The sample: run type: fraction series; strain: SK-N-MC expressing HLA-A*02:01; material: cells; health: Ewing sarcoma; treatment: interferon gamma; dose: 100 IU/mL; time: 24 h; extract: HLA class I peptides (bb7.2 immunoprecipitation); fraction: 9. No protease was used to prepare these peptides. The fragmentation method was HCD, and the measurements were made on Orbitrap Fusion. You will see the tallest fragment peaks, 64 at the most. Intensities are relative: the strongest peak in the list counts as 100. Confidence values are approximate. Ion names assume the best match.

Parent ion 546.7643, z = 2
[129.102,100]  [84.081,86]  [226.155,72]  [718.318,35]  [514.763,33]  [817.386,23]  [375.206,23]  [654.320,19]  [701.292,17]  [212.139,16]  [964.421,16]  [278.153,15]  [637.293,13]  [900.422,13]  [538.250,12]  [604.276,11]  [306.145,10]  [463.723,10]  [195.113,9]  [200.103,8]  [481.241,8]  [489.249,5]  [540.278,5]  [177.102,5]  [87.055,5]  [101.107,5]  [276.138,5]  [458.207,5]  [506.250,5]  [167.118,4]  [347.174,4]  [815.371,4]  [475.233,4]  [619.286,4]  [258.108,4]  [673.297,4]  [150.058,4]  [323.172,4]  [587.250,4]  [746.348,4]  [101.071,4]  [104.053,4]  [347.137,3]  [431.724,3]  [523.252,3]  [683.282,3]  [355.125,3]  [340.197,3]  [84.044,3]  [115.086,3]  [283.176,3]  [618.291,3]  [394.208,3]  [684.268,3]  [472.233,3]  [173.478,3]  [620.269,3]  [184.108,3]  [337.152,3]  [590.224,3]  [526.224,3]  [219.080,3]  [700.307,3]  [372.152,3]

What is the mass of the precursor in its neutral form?
1091.514 Da. Working: subtract the proton mass 1.00728 from the m/z, then multiply by 2.

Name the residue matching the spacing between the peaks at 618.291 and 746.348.
Gap: 128.057 | Match: glutamine (Q) | Residue mass: 128.059

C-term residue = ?
Methionine (M).

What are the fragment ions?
[(150.058, "y1 +M"), (278.153, "y2 +K"), (375.206, "y3 +P"), (489.249, "y4 +N"), (618.291, "y5 +E"), (746.348, "y6 +Q"), (817.386, "y7 +A"), (964.421, "y8 +M[Oxidation]"), (276.138, "b2 +KM[Oxidation]"), (347.174, "b3 +A"), (475.233, "b4 +Q"), (604.276, "b5 +E"), (718.318, "b6 +N"), (815.371, "b7 +P"), (472.233, "b8++ +K"), (900.422, "y8-CH4SO"), (212.139, "b2-CH4SO"), (283.176, "b3-CH4SO"), (458.207, "b4-NH3"), (540.278, "b5-CH4SO"), (587.250, "b5-NH3"), (654.320, "b6-CH4SO"), (700.307, "b6-H2O"), (701.292, "b6-NH3"), (463.723, "b8-NH3++"), (101.107, "a1"), (514.763, "precursor-CH4SO++"), (538.250, "precursor-NH3++"), (340.197, "int(NPK)"), (347.137, "int(M[Oxidation]AQ)"), (372.152, "int(QEN)"), (84.044, "imm E-H2O"), (84.081, "imm K-NH3"), (87.055, "imm N"), (101.071, "imm Q"), (104.053, "imm M")]

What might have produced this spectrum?
KM[Oxidation]AQENPKM
Confidence in the match: 0.99
Also possible: none found

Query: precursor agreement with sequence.
The error is +3.4 ppm, given a calculated m/z of 546.7625.

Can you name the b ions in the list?
b2, b3, b4, b5, b6, b7 and b8.

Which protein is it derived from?
Transcription factor SOX-14 (SOX14, O95416), residues 25 to 33 (other genes whose proteins hold it: 3).